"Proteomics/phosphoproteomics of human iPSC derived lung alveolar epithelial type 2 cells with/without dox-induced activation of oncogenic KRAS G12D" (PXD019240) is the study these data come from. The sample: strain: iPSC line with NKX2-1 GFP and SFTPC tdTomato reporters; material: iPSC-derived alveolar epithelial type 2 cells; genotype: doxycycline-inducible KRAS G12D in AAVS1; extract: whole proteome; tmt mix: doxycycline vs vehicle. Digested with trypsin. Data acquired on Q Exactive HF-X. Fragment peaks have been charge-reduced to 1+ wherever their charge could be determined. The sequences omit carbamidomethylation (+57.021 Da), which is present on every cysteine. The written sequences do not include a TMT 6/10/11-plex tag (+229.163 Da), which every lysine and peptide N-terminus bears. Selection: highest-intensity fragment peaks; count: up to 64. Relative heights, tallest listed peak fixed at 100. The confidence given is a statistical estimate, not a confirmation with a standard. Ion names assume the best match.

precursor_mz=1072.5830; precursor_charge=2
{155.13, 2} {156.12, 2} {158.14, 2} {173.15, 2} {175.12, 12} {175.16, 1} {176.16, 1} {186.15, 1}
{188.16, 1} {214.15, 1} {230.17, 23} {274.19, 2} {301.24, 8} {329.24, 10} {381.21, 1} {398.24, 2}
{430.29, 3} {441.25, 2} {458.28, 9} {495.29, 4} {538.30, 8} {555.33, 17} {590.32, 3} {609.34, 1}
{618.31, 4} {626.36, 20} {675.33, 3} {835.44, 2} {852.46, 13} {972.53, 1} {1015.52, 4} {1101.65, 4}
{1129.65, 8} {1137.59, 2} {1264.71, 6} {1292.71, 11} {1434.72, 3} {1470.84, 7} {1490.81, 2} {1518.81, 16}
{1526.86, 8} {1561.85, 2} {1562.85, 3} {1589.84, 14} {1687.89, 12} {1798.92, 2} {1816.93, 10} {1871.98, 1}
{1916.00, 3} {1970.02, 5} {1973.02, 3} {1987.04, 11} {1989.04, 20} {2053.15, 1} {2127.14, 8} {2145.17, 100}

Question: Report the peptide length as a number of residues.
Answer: 15 amino acid residues.

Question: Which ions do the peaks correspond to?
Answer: 175.12 is y1 +R, 274.19 is y2 +V, 555.33 is y5 +PPS, 626.36 is y6 +A, 852.46 is y8 +PE, 1015.52 is y9 +Y, 1526.86 is y12 +GPK, 329.24 is b1 +V, 458.28 is b2 +E, 618.31 is b3 +C, 675.33 is b4 +G, 1129.65 is b6 +PK, 1292.71 is b7 +Y, 1518.81 is b9 +PE, 1589.84 is b10 +A, 441.25 is y4-17, 538.30 is y5-17, 609.34 is y6-17, 835.44 is y8-17, 301.24 is a1, 430.29 is a2, 590.32 is a3, 1101.65 is a6, 1264.71 is a7, 1490.81 is a9, 1561.85 is a10, 381.21 is internal PPSV, 230.17 is whole tag, 1562.85 is a10 iso1

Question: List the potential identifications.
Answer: VECGPKYPEAPPSVR
Certainty: confident

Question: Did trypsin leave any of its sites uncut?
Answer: The number of missed sites is 1: after K6.